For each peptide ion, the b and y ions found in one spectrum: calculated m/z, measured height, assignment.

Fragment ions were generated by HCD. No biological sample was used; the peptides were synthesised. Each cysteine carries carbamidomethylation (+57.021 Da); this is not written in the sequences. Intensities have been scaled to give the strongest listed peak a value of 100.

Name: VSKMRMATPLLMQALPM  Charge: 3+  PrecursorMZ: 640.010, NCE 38
150.058,"4.2" "y1";
187.108,"2.2" "b2";
247.111,"100.0" "y2";
360.195,"1.4" "y3";
501.765,"4.1" "b9²⁺";
558.307,"16.8" "b10²⁺";
614.849,"21.1" "b11²⁺";
680.369,"5.1" "b12²⁺";
744.398,"3.6" "b13²⁺";
779.917,"2.7" "b14²⁺";
804.422,"1.8" "b7";
905.470,"6.8" "b8";
1115.606,"8.6" "b10";
1228.690,"8.8" "b11";
1359.731,"3.5" "b12"

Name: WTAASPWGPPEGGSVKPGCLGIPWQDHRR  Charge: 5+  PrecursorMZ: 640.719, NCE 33
175.119,"29.6" "y1";
234.643,"40.4" "y3²⁺";
288.134,"13.6" "b2";
359.171,"6.6" "b3";
430.208,"6.8" "b4";
468.279,"20.6" "y3";
497.752,"16.9" "y7²⁺";
517.241,"10.2" "b5";
531.269,"29.0" "y13³⁺";
573.967,"8.1" "y14³⁺";
582.805,"15.0" "y9²⁺";
583.306,"8.1" "y4";
614.293,"10.2" "b6";
639.347,"7.3" "y10²⁺";
674.015,"41.1" "y18³⁺";
711.365,"18.7" "y5";
717.029,"30.7" "y19³⁺";
719.362,"10.6" "y11²⁺";
747.873,"12.4" "y12²⁺";
749.380,"100.0" "y20³⁺";
781.731,"38.3" "y21³⁺";
796.399,"90.7" "y13²⁺";
800.738,"20.4" "y22³⁺";
857.394,"13.1" "b8";
860.447,"17.2" "y14²⁺";
909.981,"6.2" "y15²⁺";
953.497,"5.4" "y16²⁺";
982.008,"4.5" "y17²⁺";
994.497,"6.0" "y7";
1010.518,"19.8" "y18²⁺";
1075.040,"6.9" "y19²⁺";
1123.566,"15.4" "y20²⁺"

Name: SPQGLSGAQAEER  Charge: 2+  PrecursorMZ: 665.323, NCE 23
175.119,"9.1" "y1";
185.092,"12.1" "b2";
304.162,"16.2" "y2";
313.151,"10.1" "b3";
370.172,"16.9" "b4";
433.204,"9.4" "y3";
483.256,"49.7" "b5";
504.241,"21.3" "y4";
570.288,"21.0" "b6";
573.281,"44.7" "y11²⁺";
621.807,"48.3" "y12²⁺";
627.310,"7.0" "b7";
632.300,"22.9" "y5";
698.347,"7.4" "b8";
703.337,"13.0" "y6";
760.358,"53.9" "y7";
826.405,"8.2" "b9";
847.390,"100.0" "y8";
960.474,"15.9" "y9";
1017.496,"50.6" "y10";
1026.485,"8.2" "b11";
1145.555,"16.1" "y11";
1155.528,"4.5" "b12"

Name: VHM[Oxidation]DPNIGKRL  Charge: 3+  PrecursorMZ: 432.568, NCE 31
237.135,"38.0" "b2";
237.163,"7.2" "y4²⁺";
250.102,"4.5" "b4²⁺";
288.203,"5.3" "y2";
293.705,"3.7" "y5²⁺";
355.650,"4.3" "b6²⁺";
384.170,"8.8" "b3";
399.253,"44.0" "y7²⁺";
416.298,"10.6" "y3";
473.319,"100.0" "y4";
499.197,"34.3" "b4";
530.284,"4.0" "y9²⁺";
586.404,"31.7" "y5";
596.250,"4.1" "b5";
598.814,"2.7" "y10²⁺";
700.446,"16.1" "y6";
710.293,"13.5" "b6";
797.499,"19.0" "y7";
912.526,"2.8" "y8"

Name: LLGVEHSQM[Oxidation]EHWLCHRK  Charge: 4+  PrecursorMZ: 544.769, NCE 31
147.113,"1.9" "y1";
227.175,"11.1" "b2";
284.197,"1.5" "b3";
303.214,"0.6" "y2";
440.273,"1.8" "y3";
450.237,"3.2" "y6²⁺";
518.767,"3.0" "y7²⁺";
555.589,"6.3" "y12³⁺";
583.288,"0.9" "y8²⁺";
598.603,"5.8" "y13³⁺";
600.303,"6.4" "y4";
631.626,"3.0" "y14³⁺";
639.301,"3.4" "b11²⁺";
650.633,"100.0" "y15³⁺";
656.806,"2.0" "y9²⁺";
677.321,"0.6" "b16³⁺";
688.328,"33.9" "y16³⁺";
713.388,"7.6" "y5";
720.835,"0.9" "y10²⁺";
732.340,"6.1" "b12²⁺";
764.351,"10.5" "y11²⁺";
832.880,"8.7" "y12²⁺";
897.402,"5.7" "y13²⁺";
899.467,"6.2" "y6"

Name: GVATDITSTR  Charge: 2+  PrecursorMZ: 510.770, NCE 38
157.097,"99.3" "b2";
175.119,"51.5" "y1";
228.134,"25.0" "b3";
276.167,"10.7" "y2";
329.182,"5.8" "b4";
363.199,"26.1" "y3";
464.246,"89.2" "y4";
577.330,"99.9" "y5";
692.357,"93.3" "y6";
793.405,"78.1" "y7";
846.420,"22.7" "b9";
864.442,"100.0" "y8"

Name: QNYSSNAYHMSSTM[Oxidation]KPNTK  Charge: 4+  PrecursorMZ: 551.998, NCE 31
147.113,"64.3" "y1";
243.109,"41.1" "b2";
426.537,"37.9" "y11³⁺";
459.256,"100.0" "y4";
504.571,"13.4" "y13³⁺";
505.253,"13.7" "y9²⁺";
570.773,"43.9" "y10²⁺";
571.596,"79.2" "y15³⁺";
587.351,"20.0" "y5";
600.607,"98.9" "y16³⁺";
639.302,"89.6" "y11²⁺";
720.834,"51.3" "y12²⁺";
756.353,"53.4" "y13²⁺";
813.374,"53.5" "y14²⁺";
856.890,"56.9" "y15²⁺";
900.406,"44.0" "y16²⁺";
1009.498,"19.2" "y9"

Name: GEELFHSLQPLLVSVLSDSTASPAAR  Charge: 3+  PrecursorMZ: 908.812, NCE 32
175.119,"47.8" "y1";
414.246,"15.5" "y4";
429.198,"9.6" "b4";
569.780,"36.5" "b10²⁺";
572.315,"53.7" "y6";
626.322,"18.1" "b11²⁺";
673.363,"17.5" "y7";
682.864,"40.0" "b12²⁺";
760.395,"39.4" "y8";
875.422,"49.6" "y9";
962.454,"100.0" "y10";
1041.500,"82.3" "b9";
1075.538,"84.7" "y11";
1174.606,"35.8" "y12";
1251.637,"15.0" "b11";
1261.638,"45.5" "y13";
1364.721,"12.5" "b12"

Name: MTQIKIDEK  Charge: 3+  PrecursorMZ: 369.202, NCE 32
147.113,"86.1" "y1";
233.095,"4.5" "b2";
276.155,"100.0" "y2";
316.684,"6.5" "y5²⁺";
373.226,"26.2" "y6²⁺";
391.182,"64.2" "y3";
487.779,"11.8" "y8²⁺";
504.266,"70.0" "y4";
632.361,"58.4" "y5";
745.445,"55.4" "y6";
873.504,"3.5" "y7"

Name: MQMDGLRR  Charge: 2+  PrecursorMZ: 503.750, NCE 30
175.119,"55.4" "y1";
251.166,"100.0" "y4²⁺";
260.106,"49.7" "b2";
308.680,"7.8" "y5²⁺";
374.200,"7.8" "y6²⁺";
391.147,"3.9" "b3";
438.229,"22.8" "y7²⁺";
501.326,"36.9" "y4";
506.174,"11.6" "b4";
616.353,"8.5" "y5";
747.393,"14.2" "y6";
832.380,"17.0" "b7";
875.452,"3.3" "y7"

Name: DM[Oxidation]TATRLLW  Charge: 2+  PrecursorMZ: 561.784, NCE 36
205.097,"51.6" "y1";
263.070,"39.2" "b2";
318.181,"11.6" "y2";
346.655,"17.0" "b6²⁺";
364.117,"6.9" "b3";
403.197,"1.8" "b7²⁺";
587.366,"8.7" "y4";
688.414,"46.2" "y5";
692.303,"18.0" "b6";
759.451,"60.6" "y6";
805.387,"13.9" "b7";
860.499,"100.0" "y7";
918.471,"11.0" "b8"

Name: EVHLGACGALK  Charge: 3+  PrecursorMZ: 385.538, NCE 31
147.113,"76.0" "y1";
166.121,"2.6" "y3²⁺";
194.631,"2.1" "y4²⁺";
260.197,"53.8" "y2";
274.647,"9.0" "y5²⁺";
331.234,"21.2" "y3";
366.177,"35.6" "b3";
388.255,"100.0" "y4";
463.747,"4.1" "y9²⁺";
479.261,"3.4" "b4";
536.283,"8.6" "b5";
548.286,"38.6" "y5";
607.320,"12.4" "b6";
619.323,"2.4" "y6";
676.345,"5.5" "y7";
789.429,"4.6" "y8"

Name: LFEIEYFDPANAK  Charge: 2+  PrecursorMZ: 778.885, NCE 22
147.113,"16.4" "y1";
218.150,"8.3" "y2";
261.160,"76.4" "b2";
332.193,"9.0" "y3";
390.202,"100.0" "b3";
463.224,"11.5" "y8²⁺";
500.283,"62.4" "y5";
503.286,"30.2" "b4";
615.310,"44.1" "y6";
632.329,"33.3" "b5";
722.343,"17.5" "y12²⁺";
762.378,"71.1" "y7";
795.392,"18.4" "b6";
925.441,"79.4" "y8";
942.461,"28.3" "b7";
1054.484,"80.1" "y9";
1167.568,"35.6" "y10";
1296.611,"35.0" "y11"

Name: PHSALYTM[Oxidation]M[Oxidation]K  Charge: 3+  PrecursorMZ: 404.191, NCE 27
147.113,"12.0" "y1";
197.098,"3.0" "b4²⁺";
235.119,"40.6" "b2";
271.619,"11.6" "y4²⁺";
294.148,"21.2" "y2";
322.151,"13.2" "b3";
353.151,"18.7" "y5²⁺";
393.188,"84.5" "b4";
441.184,"31.3" "y3";
506.272,"100.0" "b5";
542.231,"95.9" "y4";
669.336,"12.0" "b6";
705.295,"33.2" "y5"